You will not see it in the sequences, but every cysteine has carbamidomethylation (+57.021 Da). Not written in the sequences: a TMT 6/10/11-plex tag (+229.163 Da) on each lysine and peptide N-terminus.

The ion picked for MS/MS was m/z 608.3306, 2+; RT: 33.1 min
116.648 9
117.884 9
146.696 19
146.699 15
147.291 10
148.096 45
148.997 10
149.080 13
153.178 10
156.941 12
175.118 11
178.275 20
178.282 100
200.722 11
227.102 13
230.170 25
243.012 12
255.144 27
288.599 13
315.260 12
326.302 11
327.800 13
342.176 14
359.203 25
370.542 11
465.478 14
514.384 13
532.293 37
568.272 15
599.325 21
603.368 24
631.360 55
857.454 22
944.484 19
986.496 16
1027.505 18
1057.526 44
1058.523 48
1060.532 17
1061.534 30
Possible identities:
#1 GTGSVPESPR (confidence 0.99)
PTMs: only the fixed ones | Molecular formula: C48[13C]4H87N14[15N]O18 | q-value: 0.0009 | Measured neutral mass: 1214.647 Da | Residues whose order the peaks leave open: G1-S4, P6-E7
Peaks accounted for: 175.118: y1+; 230.170: cleaved tag; 255.144: y2-NH3+; 342.176: y3-NH3+; 359.203: y3+; 532.293: b4+; 568.272: y5-NH3+; 599.325: parent-H2O++; 603.368: a5+; 631.360: b5+; 857.454: b7+; 944.484: b8+

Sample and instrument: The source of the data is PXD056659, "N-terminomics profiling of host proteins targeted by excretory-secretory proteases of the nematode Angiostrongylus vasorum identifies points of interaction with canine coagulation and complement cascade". Species listed for the study: Canis lupus familiaris and Angiostrongylus vasorum. enzyme=trypsin. Mass spectrometer Orbitrap Fusion Lumos, fragmentation HCD.